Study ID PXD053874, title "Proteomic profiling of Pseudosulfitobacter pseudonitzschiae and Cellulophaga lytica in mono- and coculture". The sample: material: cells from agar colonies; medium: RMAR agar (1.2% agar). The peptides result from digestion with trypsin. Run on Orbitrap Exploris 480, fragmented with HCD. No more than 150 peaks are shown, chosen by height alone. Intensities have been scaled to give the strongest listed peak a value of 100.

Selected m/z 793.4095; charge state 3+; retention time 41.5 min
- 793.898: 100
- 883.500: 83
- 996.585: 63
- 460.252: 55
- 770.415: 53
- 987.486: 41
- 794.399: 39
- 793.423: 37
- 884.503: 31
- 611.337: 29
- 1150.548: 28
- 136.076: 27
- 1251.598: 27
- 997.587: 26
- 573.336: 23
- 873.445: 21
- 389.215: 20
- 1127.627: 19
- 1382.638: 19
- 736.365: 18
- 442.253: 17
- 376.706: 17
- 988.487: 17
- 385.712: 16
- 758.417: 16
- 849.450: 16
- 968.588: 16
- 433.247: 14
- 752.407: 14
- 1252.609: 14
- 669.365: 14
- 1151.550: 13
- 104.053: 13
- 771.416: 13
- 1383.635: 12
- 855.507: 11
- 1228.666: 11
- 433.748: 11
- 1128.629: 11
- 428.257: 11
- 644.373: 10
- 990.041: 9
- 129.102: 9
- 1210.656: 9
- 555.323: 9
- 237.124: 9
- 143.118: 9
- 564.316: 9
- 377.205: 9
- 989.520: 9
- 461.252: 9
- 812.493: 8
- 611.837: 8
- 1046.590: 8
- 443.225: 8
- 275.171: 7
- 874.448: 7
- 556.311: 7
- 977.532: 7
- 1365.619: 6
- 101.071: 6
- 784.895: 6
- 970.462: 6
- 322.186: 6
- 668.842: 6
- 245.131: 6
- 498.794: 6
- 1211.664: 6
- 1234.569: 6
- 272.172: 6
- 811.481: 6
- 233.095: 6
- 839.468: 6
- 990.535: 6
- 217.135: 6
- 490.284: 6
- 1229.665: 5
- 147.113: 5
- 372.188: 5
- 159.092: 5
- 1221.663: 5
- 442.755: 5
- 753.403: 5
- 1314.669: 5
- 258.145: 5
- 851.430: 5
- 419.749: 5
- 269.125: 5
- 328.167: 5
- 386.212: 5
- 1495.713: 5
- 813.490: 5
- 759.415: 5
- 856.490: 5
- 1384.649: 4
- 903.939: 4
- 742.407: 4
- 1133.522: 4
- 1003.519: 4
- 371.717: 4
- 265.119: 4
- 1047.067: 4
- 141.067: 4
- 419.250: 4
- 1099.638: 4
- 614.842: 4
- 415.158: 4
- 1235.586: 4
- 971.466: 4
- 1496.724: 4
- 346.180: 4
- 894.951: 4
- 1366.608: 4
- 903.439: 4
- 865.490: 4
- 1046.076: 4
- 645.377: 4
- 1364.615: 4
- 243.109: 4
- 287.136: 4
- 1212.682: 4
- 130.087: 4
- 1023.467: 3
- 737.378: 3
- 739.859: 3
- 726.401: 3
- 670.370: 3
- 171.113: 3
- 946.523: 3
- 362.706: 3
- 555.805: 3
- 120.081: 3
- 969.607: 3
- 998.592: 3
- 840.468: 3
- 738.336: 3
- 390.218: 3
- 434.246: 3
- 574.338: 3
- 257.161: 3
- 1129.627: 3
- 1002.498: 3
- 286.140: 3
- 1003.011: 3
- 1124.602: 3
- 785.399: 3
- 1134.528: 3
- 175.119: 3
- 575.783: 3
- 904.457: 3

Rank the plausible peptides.
GRDILNTLIMTYNDNAIANQK
How sure: confident, 99%

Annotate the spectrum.
101.071 -> immonium Q, 104.053 -> immonium M, 129.102 -> y1-H2O, 130.087 -> y1-NH3, 136.076 -> immonium Y, 147.113 -> y1, 217.135 -> internal IM-CO, 233.095 -> internal MT, 237.124 -> internal TY-CO, 243.109 -> internal NQ, 245.131 -> internal IM, 257.161 -> y2-H2O, 258.145 -> y2-NH3, 265.119 -> internal TY, 275.171 -> y2, 328.167 -> internal IMT-H2O, 346.180 -> internal IMT, 372.188 -> y3-NH3, 376.706 -> b7-H2O++, 377.205 -> b7-H2O++ M+1, 385.712 -> b7++, 386.212 -> b7++ M+1, 389.215 -> y3, 390.218 -> y3 M+1, 415.158 -> internal NDNA, 433.247 -> b8-H2O++, 433.748 -> b8-H2O++ M+1, 434.246 -> b8-H2O++ M+2, 442.253 -> b8++, 442.755 -> b8++ M+1, 443.225 -> y4-NH3, 460.252 -> y4, 461.252 -> y4 M+1, 490.284 -> b9-NH3++, 498.794 -> b9++, 555.323 -> b5, 555.805 -> b10-NH3++, 556.311 -> y5-NH3, 564.316 -> b10++, 573.336 -> y5, 574.338 -> y5 M+1, 575.783 -> y10++, 614.842 -> b11++, 644.373 -> y6, 645.377 -> y6 M+1, 669.365 -> b6, 670.370 -> b6 M+1, 752.407 -> b7-H2O, 758.417 -> y7, 759.415 -> y7 M+1, 770.415 -> b7, 771.416 -> b7 M+1, 855.507 -> a8, 865.490 -> b8-H2O, 873.445 -> y8, 874.448 -> y8 M+1, 883.500 -> b8, 884.503 -> b8 M+1, 903.439 -> b16++, 903.939 -> y16-NH3++, 968.588 -> a9, 970.462 -> y9-NH3, 971.466 -> y9-NH3 M+1, 987.486 -> y9, 988.487 -> y9 M+1, 996.585 -> b9, 997.587 -> b9 M+1, 998.592 -> b9 M+2, 1127.627 -> b10, 1128.629 -> b10 M+1, 1129.627 -> b10 M+2, 1133.522 -> y10-NH3, 1134.528 -> y10-NH3 M+1, 1150.548 -> y10, 1151.550 -> y10 M+1, 1210.656 -> b11-H2O, 1211.664 -> b11-H2O M+1, 1228.666 -> b11, 1229.665 -> b11 M+1, 1234.569 -> y11-NH3, 1251.598 -> y11, 1252.609 -> y11 M+1, 1364.615 -> y12-H2O, 1365.619 -> y12-NH3, 1382.638 -> y12, 1383.635 -> y12 M+1, 1384.649 -> y12 M+2, 1495.713 -> y13, 1496.724 -> y13 M+1

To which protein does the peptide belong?
non-specific protein-tyrosine kinase (Celly_2644, F0R9W6, Cellulophaga lytica), residues 236 to 256.

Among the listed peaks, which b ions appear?
b5, b6, b7, b8, b9, b10, b11 and b16.

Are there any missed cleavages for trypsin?
Cleavage did not occur after R2; the total is 1.

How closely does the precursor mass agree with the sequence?
Expected m/z 793.4093; deviation +0.3 ppm.